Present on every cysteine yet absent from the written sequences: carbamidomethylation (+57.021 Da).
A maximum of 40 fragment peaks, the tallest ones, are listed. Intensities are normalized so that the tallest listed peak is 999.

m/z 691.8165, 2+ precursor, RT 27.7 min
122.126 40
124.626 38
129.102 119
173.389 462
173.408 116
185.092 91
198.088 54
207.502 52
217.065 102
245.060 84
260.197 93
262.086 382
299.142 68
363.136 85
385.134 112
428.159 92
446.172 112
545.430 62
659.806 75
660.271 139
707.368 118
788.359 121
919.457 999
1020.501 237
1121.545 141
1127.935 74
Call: M[+15.9949]NTTPDGDFQKL, 90%
Modifications: oxidation on M1; Formula: C58H91N15O22S; Calculated mass: 1381.6184 Da; Cleavages seen: 5 of 11; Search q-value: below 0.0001; Peptide ends: one end was not made by the enzyme; Order taken from the database: M1-N2, P5-D6, G7-Q10, K11-L12
Fragment annotation:
m/z 198.088: b2-CH4SO
m/z 245.060: b2-NH3
m/z 260.197: y2
m/z 262.086: b2
m/z 363.136: b3
m/z 385.134: int PDGD
m/z 446.172: b4-H2O
m/z 707.368: y6
m/z 919.457: y8
m/z 1020.501: y9
m/z 1121.545: y10

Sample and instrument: The biological source of the sample is Ferrimicrobium acidiphilum DSM 19497. Cleavage enzyme: trypsin. Spectra were recorded on Orbitrap Fusion using HCD fragmentation.